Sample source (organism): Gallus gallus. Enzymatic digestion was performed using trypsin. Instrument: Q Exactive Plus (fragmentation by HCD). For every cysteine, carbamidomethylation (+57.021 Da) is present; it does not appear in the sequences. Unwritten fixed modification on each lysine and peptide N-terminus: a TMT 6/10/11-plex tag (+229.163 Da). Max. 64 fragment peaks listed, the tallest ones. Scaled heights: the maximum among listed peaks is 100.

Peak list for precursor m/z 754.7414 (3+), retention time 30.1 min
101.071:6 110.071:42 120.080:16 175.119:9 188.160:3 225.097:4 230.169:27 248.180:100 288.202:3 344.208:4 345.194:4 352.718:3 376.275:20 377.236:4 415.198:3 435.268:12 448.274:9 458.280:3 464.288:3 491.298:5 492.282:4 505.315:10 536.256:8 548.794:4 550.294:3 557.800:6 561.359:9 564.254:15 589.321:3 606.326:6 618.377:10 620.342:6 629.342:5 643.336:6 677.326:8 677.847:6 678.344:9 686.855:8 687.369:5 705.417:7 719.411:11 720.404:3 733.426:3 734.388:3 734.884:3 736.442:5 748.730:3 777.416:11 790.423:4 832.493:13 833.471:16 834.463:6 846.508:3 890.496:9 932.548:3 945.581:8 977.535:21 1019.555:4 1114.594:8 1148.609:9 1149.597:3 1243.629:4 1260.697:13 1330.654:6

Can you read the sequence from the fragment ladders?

Neutral precursor mass: 2261.202 Da, from m/z 754.7414 at charge 3+.

Start at 19.018 (water plus a proton) and follow the y series from the C-terminus:
y1 175.119: +156.101 = R
y2 288.202: +113.083 = L/I
y3 435.268: +147.066 = F
y4 550.294: +115.026 = D
y5 678.344: +128.050 = Q
y6 777.416: +99.072 = V
y7 890.496: +113.080 = L/I
y8 977.535: +87.039 = S
y9 1114.594: +137.059 = H
y10 1243.629: +129.035 = E
y11 1330.654: +87.025 = S
Between the last y ion and the whole peptide (MH+): 931.56 = residues left unassigned

b series (read from the N-terminus; start 1.007, a proton):
b1 377.236: +376.229 = F with the terminal +229.16
b2 448.274: +71.038 = A
b3 561.359: +113.085 = L/I
b4 618.377: +57.018 = G
b5 705.417: +87.040 = S
b6 833.471: +128.054 = Q
b7 932.548: +99.077 = V
b9 1148.609: +216.061 = a gap, perhaps D + T, or E + S

The peptide FAIGSQVSEHSIVQDFIR is the match, with a theoretical mass of 2261.201 Da. These steps cannot tell L from I.

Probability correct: 0.99
Peaks accounted for:
- 175.119: y1
- 288.202: y2
- 435.268: y3
- 550.294: y4
- 678.344: y5
- 777.416: y6
- 890.496: y7
- 977.535: y8
- 1114.594: y9
- 557.800: y9^2
- 1243.629: y10
- 1330.654: y11
- 377.236: b1
- 448.274: b2
- 561.359: b3
- 618.377: b4
- 705.417: b5
- 833.471: b6
- 932.548: b7
- 1019.555: b8
- 1148.609: b9
- 643.336: b10^2
- 686.855: b11^2
- 548.794: y9-H2O^2
- 677.847: b11-H2O^2
- 734.388: b12-H2O^2
- 734.884: b12-NH3^2
- 748.730: p-H2O^3
- 225.097: int. HS
- 101.071: immonium Q
- 110.071: immonium H
- 120.080: immonium F
- 230.169: intact tag